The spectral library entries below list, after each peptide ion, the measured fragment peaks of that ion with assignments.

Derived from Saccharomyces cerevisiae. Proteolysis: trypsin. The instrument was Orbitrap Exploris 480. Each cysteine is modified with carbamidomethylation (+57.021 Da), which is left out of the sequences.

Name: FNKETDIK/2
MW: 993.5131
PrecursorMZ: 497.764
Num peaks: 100
110.071 8
120.081 100 Imm-F
129.102 63 y1-H2O
130.086 28 y1-NH3
136.076 4
147.113 57 y1
165.102 2
173.128 7
175.087 3
195.077 1
199.108 1
201.123 3
206.081 2
208.107 2
209.093 3
215.141 1
217.098 15
226.119 11
234.121 5 a2
240.135 3 int. KE-H2O
242.186 6 y2-H2O
243.145 5 int. NK
243.171 2 y2-NH3
245.092 11 b2-NH3
258.146 2 int. KE
260.197 72 y2
262.118 12 b2
317.114 1
321.177 3
328.115 3
330.177 2
339.186 1
346.121 4
355.172 2
358.694 2 y6-NH3 2+
367.209 5 y6 2+
372.197 4
373.186 8 b3-NH3
375.222 5 y3
381.206 2
383.154 2
390.213 4 b3
407.205 2
414.237 2
415.714 3
424.229 15 y7 2+
434.265 2
456.208 4
459.213 1
474.221 18 int. KETD
476.271 12 y4
478.233 3
479.236 4
480.247 2
484.213 5
488.740 2
489.250 7 p-NH3 2+
501.245 5 b4-H2O
502.228 4 b4-NH3
519.255 8 b4
536.202 2
553.225 2
554.219 1
559.309 3
560.224 1
561.221 2
569.289 3
570.260 3
571.232 5
572.320 2
587.304 13 y5-H2O
588.263 11
599.230 4
602.295 2 b5-H2O
603.280 2 b5-NH3
605.313 26 y5
616.258 2
620.305 2 b5
658.355 2
660.355 3
674.309 2
684.319 2
700.292 5
701.343 4
715.398 4 y6-H2O
717.318 6 b6-H2O
718.304 12 b6-NH3
733.409 42 y6
735.331 26 b6
743.379 2
794.374 2
813.397 1
820.420 2 a7
829.435 2 y7-H2O
830.424 7 y7-NH3
831.395 2 b7-NH3
840.411 2
847.453 19 y7
848.412 3 b7
858.419 11
Confidence: 99%

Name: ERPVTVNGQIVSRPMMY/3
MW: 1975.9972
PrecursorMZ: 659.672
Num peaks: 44
101.071 10 Imm-Q
120.082 6
129.102 6
136.076 20 Imm-Y
165.055 10
173.127 8
182.081 12 y1
223.332 5
286.152 8 b2
371.271 7
398.719 8 b7 2+
482.261 17
497.284 15
516.290 6
541.226 5
565.313 12 b5-H2O
583.320 21 b5
616.223 6
641.311 6
654.391 13 a6
682.385 32 b6
683.398 7
697.312 9 y5
702.342 9
718.902 17 b13 2+
739.889 7
740.375 9
784.348 46 y6
785.366 12
796.426 16 b7
818.952 7
829.407 6
832.953 16 b15 2+
853.453 19 b8
883.416 100 y7
884.436 31
884.972 8
889.454 8 b16-H2O 2+
898.977 9
953.520 8 a9
965.485 6
981.512 49 b9
996.495 42 y8
1066.590 7
Confidence: 99%